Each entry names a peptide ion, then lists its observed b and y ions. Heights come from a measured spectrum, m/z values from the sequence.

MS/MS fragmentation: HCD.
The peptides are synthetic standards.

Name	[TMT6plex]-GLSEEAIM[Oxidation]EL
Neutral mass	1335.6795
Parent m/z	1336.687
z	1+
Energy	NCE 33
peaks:
[287.192,10] [b1+]  [400.276,17] [b2+]  [408.180,3] [y3+]  [487.308,13] [b3+]  [616.350,27] [b4+]  [745.393,69] [b5+]
[816.430,100] [b6+]  [929.514,74] [b7+]  [1076.550,9] [b8+]  [1205.592,7] [b9+]

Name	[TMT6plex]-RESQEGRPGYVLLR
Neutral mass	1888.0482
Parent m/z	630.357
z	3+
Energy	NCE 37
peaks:
[175.119,100] [y1+]  [258.161,1] [b2++]  [288.203,6] [y2+]  [301.677,3] [b3++]  [365.706,1] [b4++]  [386.271,11] [b1+]
[401.287,3] [y3+]  [409.250,14] [y7++]  [430.227,7] [b5++]  [458.738,3] [b6++]  [487.301,4] [y8++]  [500.355,4] [y4+]
[515.314,4] [b2+]  [515.811,87] [y9++]  [536.788,46] [b7++]  [585.315,7] [b8++]  [602.346,6] [b3+]  [613.826,3] [b9++]
[644.362,3] [y11++]  [687.878,14] [y12++]  [695.357,7] [b10++]  [720.440,7] [y6+]  [730.405,7] [b4+]  [744.891,16] [b11++]
[752.399,20] [y13++]  [801.433,39] [b12++]  [817.493,93] [y7+]  [857.976,50] [b13++]  [859.447,50] [b5+]  [916.469,7] [b6+]

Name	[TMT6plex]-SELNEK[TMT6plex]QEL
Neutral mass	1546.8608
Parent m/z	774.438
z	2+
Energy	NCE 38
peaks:
[317.202,21] [b1+]  [446.245,73] [b2+]  [559.329,28] [b3+]  [580.340,61] [b6++]  [644.369,54] [b7++]  [673.372,36] [b4+]
[708.890,100] [b8++]  [746.461,51] [y4+]  [802.414,55] [b5+]  [875.504,21] [y5+]  [989.547,31] [y6+]  [1102.631,28] [y7+]

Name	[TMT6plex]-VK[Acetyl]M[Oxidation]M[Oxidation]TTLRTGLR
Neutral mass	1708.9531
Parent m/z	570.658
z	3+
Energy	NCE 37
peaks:
[175.119,100] [y1+]  [250.176,27] [b2++]  [288.203,4] [y2+]  [301.690,4] [y5++]  [323.693,24] [b3++]  [329.239,31] [b1+]
[345.224,24] [y3+]  [358.232,27] [y6++]  [397.211,3] [b4++]  [408.756,67] [y7++]  [446.272,37] [y4+]  [447.735,2] [b5++]
[459.280,23] [y8++]  [499.344,45] [b2+]  [532.798,7] [y9++]  [602.373,2] [y5+]  [646.380,11] [b3+]  [768.428,2] [b11++]